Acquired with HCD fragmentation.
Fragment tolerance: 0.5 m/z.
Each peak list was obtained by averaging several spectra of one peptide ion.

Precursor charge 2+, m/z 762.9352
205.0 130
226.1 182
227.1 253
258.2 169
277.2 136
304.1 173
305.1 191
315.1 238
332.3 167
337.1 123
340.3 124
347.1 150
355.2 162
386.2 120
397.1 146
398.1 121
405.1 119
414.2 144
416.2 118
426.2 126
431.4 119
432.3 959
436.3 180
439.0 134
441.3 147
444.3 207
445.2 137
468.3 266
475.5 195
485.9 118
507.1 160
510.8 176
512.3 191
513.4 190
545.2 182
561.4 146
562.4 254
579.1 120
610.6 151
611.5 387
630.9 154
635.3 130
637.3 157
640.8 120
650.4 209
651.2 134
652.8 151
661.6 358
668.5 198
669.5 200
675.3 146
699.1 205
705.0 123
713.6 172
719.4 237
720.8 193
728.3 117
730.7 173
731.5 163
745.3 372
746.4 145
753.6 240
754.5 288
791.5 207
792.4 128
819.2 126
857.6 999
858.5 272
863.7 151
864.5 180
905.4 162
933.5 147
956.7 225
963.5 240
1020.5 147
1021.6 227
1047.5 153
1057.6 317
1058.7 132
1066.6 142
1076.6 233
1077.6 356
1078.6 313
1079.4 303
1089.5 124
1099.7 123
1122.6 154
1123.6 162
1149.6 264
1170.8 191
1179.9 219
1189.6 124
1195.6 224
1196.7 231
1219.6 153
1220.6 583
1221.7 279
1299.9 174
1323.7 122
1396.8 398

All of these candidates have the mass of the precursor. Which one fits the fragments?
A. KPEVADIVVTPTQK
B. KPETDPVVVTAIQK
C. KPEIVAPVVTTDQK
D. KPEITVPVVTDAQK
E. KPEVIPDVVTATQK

Candidate D, KPEITVPVVTDAQK.

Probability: 99%
Matched peaks:
- 857.6: y_8
- 1396.8: y_13
- 661.6: y_6
- 1057.6: y_10
- 858.5: y_8 isotope
- 468.3: b_4
- 562.4: y_5
- 963.5: b_9
- 956.7: y_9
- 1179.9: b_11
- 650.4: b_6-H2O or y_12++
- 444.3: y_4-NH3
- 699.1: y_13++
- 668.5: b_6
- 1170.8: y_11
- 226.1: b_2
- 864.5: b_8
- 1299.9: y_12
- 258.2: y_2-NH3
- 355.2: b_3
- 1058.7: y_10 isotope
- 337.1: b_3-H2O